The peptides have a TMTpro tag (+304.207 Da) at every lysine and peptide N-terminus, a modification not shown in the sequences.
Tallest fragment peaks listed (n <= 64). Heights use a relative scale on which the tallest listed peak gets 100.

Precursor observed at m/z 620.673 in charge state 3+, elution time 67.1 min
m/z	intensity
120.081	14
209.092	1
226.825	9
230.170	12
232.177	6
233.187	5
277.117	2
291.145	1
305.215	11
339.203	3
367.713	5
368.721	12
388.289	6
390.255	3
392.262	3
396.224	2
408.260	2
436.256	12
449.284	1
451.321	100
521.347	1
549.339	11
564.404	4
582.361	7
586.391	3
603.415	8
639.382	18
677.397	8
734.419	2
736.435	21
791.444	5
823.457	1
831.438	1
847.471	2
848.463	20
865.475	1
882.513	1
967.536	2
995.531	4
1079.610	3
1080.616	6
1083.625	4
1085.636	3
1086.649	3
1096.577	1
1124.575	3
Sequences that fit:
1. MIQGGGFEPGMK: 0.99
Calculated monoisotopic mass: 1858.9931 Da | Share of listed intensity explained: 73% | Bonds covered: 11 of 11 | Stretches of unproven order: none
Fragment ions:
- 451.321: y1
- 736.435: y4
- 848.463: b6
- 639.382: y3
- 120.081: imm(F)
- 368.721: y4 2+
- 436.256: b1
- 305.215: whole tag
- 549.339: b2
- 677.397: b3
- 582.361: y2
- 791.444: b5
- 995.531: b7
- 1124.575: b8
- 734.419: b4
- 967.536: a7
- 847.471: y5-H2O
- 408.260: a1
- 277.117: int. FE
- 521.347: a2
- 1096.577: a8
- 831.438: b6-NH3
- 865.475: y5

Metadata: Protease: trypsin. Spectrometer: Orbitrap Fusion Lumos.